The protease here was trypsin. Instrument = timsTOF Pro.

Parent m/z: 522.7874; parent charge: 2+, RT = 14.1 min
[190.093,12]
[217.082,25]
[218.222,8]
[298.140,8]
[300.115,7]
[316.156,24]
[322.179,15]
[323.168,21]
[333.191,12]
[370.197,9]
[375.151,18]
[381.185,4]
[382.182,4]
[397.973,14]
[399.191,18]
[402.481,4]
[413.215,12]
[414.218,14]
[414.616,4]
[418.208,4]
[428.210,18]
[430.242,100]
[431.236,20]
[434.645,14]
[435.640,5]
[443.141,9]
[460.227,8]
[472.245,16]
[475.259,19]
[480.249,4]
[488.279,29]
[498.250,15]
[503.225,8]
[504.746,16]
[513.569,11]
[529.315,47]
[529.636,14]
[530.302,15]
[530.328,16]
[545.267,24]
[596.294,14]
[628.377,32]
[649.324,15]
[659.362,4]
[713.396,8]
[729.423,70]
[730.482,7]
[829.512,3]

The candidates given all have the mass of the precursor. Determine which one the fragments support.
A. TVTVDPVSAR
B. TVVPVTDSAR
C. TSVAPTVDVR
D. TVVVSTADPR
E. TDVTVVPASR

Answer: E
Matching b and y ions: 2 for A, 1 for B, 1 for C, 0 for D and 7 for E.

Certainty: almost certain
Annotation: b2 (217.082), b3-H2O (298.140), b3 (316.156), y3 (333.191), b4-H2O (399.191), y4-NH3 (413.215), y4 (430.242), b5-H2O (498.250), y5 (529.315), y6 (628.377), y7 (729.423)